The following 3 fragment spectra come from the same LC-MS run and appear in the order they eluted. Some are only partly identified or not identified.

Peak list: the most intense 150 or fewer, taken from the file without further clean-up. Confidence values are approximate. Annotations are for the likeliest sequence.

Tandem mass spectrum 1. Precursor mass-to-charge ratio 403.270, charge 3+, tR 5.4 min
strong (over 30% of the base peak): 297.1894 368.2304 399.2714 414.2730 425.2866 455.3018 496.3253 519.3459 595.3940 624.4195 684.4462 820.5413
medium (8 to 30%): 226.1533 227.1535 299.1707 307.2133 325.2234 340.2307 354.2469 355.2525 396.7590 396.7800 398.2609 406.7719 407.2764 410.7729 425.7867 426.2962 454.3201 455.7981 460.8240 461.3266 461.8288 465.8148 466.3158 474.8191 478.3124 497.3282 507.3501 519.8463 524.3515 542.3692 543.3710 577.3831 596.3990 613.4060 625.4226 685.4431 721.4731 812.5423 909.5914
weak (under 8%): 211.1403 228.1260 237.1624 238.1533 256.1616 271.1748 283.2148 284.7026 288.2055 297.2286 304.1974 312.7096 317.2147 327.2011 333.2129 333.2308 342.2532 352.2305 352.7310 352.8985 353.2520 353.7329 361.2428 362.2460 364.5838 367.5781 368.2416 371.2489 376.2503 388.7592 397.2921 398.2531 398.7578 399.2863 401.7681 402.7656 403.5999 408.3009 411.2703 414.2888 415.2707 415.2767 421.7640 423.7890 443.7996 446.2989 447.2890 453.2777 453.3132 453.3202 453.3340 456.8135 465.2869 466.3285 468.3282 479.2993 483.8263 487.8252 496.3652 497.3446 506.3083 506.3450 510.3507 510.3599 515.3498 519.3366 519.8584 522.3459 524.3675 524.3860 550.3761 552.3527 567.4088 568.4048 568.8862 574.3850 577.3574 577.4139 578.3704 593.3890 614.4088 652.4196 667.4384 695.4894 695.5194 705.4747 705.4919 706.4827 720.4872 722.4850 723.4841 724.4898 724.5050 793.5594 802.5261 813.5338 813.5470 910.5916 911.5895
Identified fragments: 317.21: y3; 325.22: VKP internal; 368.23: PKAA internal; 388.76: b8-H2O^2+; 398.26: y8-NH3^2+; 399.27: KAAK internal; 406.77: y8^2+; 407.28: y8^2+ isotope; 414.27: y4; 415.28: y4 isotope; 425.29: KPKA internal; 446.30: b9^2+; 453.32: VKPK internal; 455.30: y9^2+; 496.33: PKAAK internal; 496.37: a5; 497.33: PKAAK internal isotope; 506.35: b5-H2O; 510.35: b10^2+; 519.35: y10^2+; 519.85: y10^2+ isotope; 524.35: b5; 542.37: y5; 568.89: y11^2+; 577.38: b6-H2O; 578.37: b6-NH3; 595.39: b6; 596.40: b6 isotope; 613.41: y6; 614.41: y6 isotope; 684.45: y7; 685.44: y7 isotope; 812.54: y8; 813.55: y8 isotope; 909.59: y9; 910.59: y9 isotope; 911.59: y9 2nd isotope
Best candidate: AVKPKAAKPKVA
Confidence in the match: 99%
Calculated monoisotopic mass: 1206.7812 Da | Observed mass: 1206.788 Da | Order not shown by the fragments: V11-A12

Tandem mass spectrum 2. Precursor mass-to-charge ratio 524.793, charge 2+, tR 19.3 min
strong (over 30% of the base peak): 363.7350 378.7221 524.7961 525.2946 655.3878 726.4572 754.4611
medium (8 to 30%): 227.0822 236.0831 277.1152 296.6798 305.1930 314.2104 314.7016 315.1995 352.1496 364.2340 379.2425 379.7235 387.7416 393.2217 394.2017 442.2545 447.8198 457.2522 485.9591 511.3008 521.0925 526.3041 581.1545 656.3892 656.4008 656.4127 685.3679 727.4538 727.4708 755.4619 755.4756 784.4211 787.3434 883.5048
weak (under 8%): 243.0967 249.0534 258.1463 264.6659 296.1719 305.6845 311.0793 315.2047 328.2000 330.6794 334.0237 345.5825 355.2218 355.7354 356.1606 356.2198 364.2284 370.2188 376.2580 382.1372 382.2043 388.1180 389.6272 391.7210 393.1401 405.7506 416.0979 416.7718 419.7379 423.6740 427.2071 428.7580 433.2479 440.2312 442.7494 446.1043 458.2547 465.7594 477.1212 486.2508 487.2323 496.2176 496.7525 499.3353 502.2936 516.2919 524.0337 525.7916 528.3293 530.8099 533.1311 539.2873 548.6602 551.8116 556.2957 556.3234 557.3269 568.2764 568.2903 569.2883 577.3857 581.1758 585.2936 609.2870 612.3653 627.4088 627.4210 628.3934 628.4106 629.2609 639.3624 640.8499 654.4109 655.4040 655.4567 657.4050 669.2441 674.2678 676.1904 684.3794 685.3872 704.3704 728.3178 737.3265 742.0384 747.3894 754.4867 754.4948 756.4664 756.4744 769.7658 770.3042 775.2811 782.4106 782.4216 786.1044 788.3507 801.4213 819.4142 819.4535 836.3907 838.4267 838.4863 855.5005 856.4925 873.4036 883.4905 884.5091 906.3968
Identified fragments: 277.12: y2-H2O; 328.20: b6^2+; 394.20: y3; 433.25: b8-H2O^2+; 440.23: b4-NH3; 442.25: b8^2+; 457.25: b4; 458.25: b4 isotope; 516.29: p-NH3^2+; 524.80: p^2+; 525.29: p^2+ isotope; 525.79: p^2+ 2nd isotope; 528.33: a5; 539.29: b5-NH3; 556.32: b5; 655.39: b6; 656.39: b6 isotope; 754.46: b7; 755.46: b7 isotope; 756.47: b7 2nd isotope; 883.50: b8; 884.51: b8 isotope
Best candidate: RGKDVVVEF
Confidence in the match: 65%
Observed mass: 1047.571 Da

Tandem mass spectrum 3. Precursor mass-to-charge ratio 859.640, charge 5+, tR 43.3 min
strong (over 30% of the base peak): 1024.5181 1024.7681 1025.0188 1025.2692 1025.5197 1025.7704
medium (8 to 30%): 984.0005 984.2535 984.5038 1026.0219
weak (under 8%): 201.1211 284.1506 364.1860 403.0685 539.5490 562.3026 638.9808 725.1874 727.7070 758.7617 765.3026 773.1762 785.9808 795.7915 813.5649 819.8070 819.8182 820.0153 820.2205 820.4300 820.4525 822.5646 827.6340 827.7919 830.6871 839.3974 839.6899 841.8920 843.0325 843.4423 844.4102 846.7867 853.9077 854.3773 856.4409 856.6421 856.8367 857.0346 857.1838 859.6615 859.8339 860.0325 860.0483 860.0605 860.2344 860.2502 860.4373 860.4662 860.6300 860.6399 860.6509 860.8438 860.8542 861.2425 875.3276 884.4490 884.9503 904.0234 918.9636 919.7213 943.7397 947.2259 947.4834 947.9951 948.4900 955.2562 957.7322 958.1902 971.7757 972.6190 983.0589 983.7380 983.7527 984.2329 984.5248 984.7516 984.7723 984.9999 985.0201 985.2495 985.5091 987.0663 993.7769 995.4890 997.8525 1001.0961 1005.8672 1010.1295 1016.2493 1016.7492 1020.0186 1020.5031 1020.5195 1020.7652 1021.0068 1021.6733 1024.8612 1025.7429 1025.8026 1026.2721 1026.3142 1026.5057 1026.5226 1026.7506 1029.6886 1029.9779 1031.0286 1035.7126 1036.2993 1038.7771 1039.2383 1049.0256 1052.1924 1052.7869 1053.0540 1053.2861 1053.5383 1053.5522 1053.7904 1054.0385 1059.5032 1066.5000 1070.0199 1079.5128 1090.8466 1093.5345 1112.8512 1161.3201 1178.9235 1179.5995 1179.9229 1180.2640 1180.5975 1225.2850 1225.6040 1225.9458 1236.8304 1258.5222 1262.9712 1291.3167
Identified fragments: none made
Best candidate: no confident match
Observed mass: 4293.164 Da

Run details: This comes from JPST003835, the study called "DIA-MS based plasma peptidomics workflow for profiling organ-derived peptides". Sample from Mus musculus. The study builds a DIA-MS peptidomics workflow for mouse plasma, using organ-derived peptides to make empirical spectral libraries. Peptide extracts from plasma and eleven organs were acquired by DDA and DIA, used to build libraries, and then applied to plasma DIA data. Conditions of this sample: material: plasma; extract: endogenous peptide extract. Prep note: protease digestion skipped. Source instrument: timsTOF HT.